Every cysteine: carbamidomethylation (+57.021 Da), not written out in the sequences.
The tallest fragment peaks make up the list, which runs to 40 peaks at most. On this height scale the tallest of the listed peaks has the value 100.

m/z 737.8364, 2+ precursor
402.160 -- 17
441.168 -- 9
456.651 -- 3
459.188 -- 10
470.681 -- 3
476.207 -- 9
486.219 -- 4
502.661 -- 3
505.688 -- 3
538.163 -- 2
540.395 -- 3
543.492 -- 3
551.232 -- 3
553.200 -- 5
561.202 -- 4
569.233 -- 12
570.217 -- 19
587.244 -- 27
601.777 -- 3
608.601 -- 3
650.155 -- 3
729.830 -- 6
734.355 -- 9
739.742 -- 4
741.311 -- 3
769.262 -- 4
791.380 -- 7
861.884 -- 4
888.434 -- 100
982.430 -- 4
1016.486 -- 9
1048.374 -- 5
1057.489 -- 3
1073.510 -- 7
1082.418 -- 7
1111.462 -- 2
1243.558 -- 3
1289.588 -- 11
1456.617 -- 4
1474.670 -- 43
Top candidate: ANSEGQPGPQNYGR [0.99]
Chemical formula: C60H91N21O23; Precursor mass error: -1.0 ppm; Bonds covered: 8 of 13; Stretches of unproven order: A1-N2, P9-Y12, G13-R14
Assigned peaks: b4 402.16; b5-H2O 441.17; b5 459.19; b6-H2O 569.23; b6-NH3 570.22; b6 587.24; y11(2+) 601.78; y6 734.36; b8 741.31; y7 791.38; y8 888.43; y9 1016.49; y10 1073.51; b12 1243.56; y12 1289.59; parent 1474.67

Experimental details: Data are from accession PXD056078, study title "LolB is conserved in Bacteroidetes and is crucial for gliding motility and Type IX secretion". The sample is from Flavobacterium johnsoniae. The sample was digested using trypsin. Instrument for these spectra: timsTOF Pro.